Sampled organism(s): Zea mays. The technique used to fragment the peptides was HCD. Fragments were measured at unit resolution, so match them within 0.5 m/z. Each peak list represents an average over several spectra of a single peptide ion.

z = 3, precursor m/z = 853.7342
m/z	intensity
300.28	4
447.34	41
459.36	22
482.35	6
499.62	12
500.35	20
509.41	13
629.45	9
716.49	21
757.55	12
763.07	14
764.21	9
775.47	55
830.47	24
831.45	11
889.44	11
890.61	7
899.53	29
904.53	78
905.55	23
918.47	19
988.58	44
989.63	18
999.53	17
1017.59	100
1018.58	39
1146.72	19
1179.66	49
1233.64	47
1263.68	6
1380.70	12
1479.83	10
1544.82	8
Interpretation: ERLTSENSVYM[Oxidation]SELEEAQSNVK (0.98)
Mods: oxidation on M11 | Theoretical neutral mass: 2558.1806 Da
Fragment ions: 1017.59 = y9+, 904.53 = y8+, 775.47 = y7+, 1179.66 = b10+, 1233.64 = y11+, 988.58 = a9+, 447.34 = y4+, 1018.58 = y9+ iso1, 899.53 = b8-H2O+, 830.47 = b7+, 905.55 = y8+ iso1, 459.36 = b8++, 716.49 = b6+, 500.35 = b4+, 1146.72 = y10+, 999.53 = b9-NH3+ or y9-H2O+, 763.07 = b13-H2O++, 757.55 = y7-H2O+, 1380.70 = y12+, 889.44 = a8+, 831.45 = b7+ iso1, 629.45 = y6-NH3+, 482.35 = b4-H2O+